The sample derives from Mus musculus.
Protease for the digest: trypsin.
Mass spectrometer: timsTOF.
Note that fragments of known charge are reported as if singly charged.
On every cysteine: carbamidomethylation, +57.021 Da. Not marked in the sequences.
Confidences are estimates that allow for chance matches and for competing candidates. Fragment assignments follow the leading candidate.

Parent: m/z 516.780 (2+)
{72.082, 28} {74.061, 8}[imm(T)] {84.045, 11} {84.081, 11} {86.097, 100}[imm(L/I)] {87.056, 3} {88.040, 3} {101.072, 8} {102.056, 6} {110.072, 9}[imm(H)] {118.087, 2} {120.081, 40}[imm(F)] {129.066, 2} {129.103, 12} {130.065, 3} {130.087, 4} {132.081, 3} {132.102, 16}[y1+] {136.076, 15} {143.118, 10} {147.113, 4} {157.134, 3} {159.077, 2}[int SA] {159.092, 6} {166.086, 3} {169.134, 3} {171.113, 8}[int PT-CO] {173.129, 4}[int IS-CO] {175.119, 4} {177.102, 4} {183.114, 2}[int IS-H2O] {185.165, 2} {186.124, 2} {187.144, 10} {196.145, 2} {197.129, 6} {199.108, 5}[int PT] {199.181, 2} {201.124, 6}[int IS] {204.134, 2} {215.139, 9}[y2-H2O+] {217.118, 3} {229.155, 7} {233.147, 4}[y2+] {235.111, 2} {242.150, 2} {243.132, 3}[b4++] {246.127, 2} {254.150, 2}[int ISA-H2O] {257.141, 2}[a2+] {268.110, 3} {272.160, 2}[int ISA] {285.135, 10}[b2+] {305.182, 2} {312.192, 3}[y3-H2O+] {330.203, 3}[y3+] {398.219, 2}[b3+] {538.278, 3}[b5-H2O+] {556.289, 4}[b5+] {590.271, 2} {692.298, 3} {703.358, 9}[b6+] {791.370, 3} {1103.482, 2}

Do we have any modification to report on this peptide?
No reportable modification.

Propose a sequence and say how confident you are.
FHISAFPTL
Certainty: confident

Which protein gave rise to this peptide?
Protein disulfide-isomerase A5 (Pdia5, Q921X9), residues 345 to 353.

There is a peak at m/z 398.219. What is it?
Ion: b3+. m/z: 398.219. Corresponds to the first 3 residues (FHI), charge 1+.

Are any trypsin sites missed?
Zero missed sites.

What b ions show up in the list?
b2, b3, b4, b5 and b6.